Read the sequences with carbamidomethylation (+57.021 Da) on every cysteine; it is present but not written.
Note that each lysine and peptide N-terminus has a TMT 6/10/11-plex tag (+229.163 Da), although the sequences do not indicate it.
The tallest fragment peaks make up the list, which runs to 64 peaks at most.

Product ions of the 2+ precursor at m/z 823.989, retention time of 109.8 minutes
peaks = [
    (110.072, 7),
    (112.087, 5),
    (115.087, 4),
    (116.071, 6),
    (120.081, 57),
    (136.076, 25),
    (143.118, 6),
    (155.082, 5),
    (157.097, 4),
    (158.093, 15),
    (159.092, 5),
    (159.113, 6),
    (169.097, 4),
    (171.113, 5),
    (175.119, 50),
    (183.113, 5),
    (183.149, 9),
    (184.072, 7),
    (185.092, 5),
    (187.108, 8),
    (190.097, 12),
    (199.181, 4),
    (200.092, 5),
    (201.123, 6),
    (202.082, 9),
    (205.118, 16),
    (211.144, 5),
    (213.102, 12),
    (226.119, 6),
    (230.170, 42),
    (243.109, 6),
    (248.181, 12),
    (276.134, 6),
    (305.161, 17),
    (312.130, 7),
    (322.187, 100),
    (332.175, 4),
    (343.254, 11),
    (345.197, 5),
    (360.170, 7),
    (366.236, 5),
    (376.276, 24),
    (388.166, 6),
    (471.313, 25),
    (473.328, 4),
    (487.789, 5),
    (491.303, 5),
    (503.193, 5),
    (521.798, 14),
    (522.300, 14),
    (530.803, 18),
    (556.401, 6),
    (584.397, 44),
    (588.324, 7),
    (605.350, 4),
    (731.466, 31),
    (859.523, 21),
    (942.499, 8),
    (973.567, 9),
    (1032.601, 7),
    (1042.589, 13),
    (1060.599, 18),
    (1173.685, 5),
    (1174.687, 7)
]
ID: LQLFQNSLLGVSV (near certain)
PTMs: only the fixed ones; Calculated mass: 1645.9606 Da; Bonds covered: 9 of 12; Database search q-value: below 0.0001; Precursor neutral mass: 1645.963 Da
Fragment ions:
120.081	immonium F
187.108	y2-H2O
205.118	y2
230.170	tag ion
343.254	b1
471.313	b2
556.401	a3
584.397	b3
731.466	b4
859.523	b5
973.567	b6
1032.601	a7
1042.589	b7-H2O
1060.599	b7
1173.685	b8
1174.687	b8 isotope

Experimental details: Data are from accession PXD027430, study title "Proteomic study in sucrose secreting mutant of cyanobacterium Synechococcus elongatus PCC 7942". The sample was sourced from Synechococcus elongatus PCC 7942 = FACHB-805. Sample details: strain: PCC 7942. The proteins had been digested by trypsin. Mass spectrometer: Q Exactive HF.